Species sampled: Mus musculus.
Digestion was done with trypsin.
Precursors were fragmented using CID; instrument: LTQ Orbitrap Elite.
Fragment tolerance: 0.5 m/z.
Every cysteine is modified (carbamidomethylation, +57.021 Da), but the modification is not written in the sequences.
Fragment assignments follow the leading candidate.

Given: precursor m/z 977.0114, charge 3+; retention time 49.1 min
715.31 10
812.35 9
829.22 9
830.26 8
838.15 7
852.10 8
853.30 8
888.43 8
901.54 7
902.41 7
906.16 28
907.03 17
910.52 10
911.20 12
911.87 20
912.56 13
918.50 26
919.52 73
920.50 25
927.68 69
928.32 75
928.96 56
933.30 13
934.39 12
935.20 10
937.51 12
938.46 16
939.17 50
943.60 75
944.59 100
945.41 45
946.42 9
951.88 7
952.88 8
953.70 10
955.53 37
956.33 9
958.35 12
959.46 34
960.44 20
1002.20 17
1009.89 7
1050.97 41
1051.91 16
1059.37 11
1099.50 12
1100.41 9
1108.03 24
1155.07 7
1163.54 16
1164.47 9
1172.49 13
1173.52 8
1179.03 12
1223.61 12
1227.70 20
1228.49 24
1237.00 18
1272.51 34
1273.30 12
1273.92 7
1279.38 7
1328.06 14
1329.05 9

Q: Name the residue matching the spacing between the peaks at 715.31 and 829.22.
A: Spacing 113.91 -> asparagine (N), residue mass 114.04.

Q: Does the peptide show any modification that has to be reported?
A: Affirmative: phosphorylation on S19 and phosphorylation on S20.

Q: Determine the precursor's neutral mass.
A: A neutral mass of 2928.012 Da follows from (m/z − 1.00728) × 3.

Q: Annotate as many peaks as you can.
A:
911.20  y(7)+
1155.07  y(9)+
852.10  y(13)++
1050.97  y(17)++
1108.03  y(18)++
1237.00  y(20)++
1272.51  y(21)++
715.31  b(7)+
829.22  b(8)+
1009.89  b(18)++
1223.61  y(21)-H3PO4++
812.35  b(8)-NH3+
1002.20  y(16)++ or y(17)-H3PO4++
1172.49  y(19)++ or y(10)-H3PO4+
944.59  prec-H3PO4+++

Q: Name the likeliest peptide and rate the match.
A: GAQEAEENPDADREFDDES[+79.9663]S[+79.9663]EDGEK
Estimated confidence: confident

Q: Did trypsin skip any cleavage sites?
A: Yes: after R13 (1 in all).

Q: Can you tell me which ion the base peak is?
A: m/z 944.59, ion prec-H3PO4+++, the whole peptide after loss of phosphoric acid.